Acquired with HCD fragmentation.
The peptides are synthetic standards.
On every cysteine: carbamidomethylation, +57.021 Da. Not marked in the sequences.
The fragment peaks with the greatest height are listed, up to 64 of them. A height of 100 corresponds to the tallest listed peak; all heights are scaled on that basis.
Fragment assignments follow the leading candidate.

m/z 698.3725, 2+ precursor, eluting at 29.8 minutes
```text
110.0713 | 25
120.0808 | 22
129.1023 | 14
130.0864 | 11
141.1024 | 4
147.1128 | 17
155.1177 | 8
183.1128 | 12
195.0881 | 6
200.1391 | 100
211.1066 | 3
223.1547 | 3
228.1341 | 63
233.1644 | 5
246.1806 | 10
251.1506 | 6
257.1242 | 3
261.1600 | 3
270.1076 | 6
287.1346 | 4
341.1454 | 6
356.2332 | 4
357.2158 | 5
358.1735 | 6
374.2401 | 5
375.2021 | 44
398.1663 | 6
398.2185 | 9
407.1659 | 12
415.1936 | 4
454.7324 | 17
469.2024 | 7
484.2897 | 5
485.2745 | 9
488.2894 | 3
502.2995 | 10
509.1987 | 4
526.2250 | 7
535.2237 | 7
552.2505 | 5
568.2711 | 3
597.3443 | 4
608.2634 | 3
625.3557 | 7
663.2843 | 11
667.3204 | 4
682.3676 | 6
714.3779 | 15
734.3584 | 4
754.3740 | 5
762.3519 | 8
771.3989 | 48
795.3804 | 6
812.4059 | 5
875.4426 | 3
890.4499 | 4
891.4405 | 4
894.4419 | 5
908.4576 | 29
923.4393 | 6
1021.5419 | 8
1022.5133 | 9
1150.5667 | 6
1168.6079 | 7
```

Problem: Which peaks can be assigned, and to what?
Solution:
y1 +K	147.11
y2 +V	246.18
y3 +Q	374.24
y4 +Q	502.30
y6 +PD	714.38
y7 +G	771.40
y8 +H	908.46
y8++	454.73
y9 +L	1021.54
y10 +F	1168.61
b2 +NI	228.13
b3 +F	375.20
b4 +L	488.29
b6 +HG	682.37
b8 +PD	894.44
b9 +Q	1022.51
b10 +Q	1150.57
y1-H2O	129.10
y1-NH3	130.09
y3-NH3	357.22
y4-H2O	484.29
y4-NH3	485.27
y7-NH3	754.37
y8-H2O	890.45
b2-NH3	211.11
b3-NH3	358.17
a2	200.14
int(HG)	195.09
int(LH-CO)	223.15
int(IF-CO)	233.16
int(LH)	251.15
int(QQ)	257.12
int(IF)	261.16
int(GPD)	270.11
int(PDQ)	341.15
int(GPDQ)	398.17
int(FLH)	398.22
int(HGPD)	407.17
int(PDQQ)	469.20
int(PDQQV)	568.27
imm H	110.07
imm F	120.08

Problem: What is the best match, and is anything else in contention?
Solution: NIFLHGPDQQVK
ID confidence: 99%

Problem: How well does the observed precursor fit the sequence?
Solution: Theoretical m/z 698.3726; mass error -0.1 ppm.

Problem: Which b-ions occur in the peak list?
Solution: b2, b3, b4, b6, b8, b9 and b10.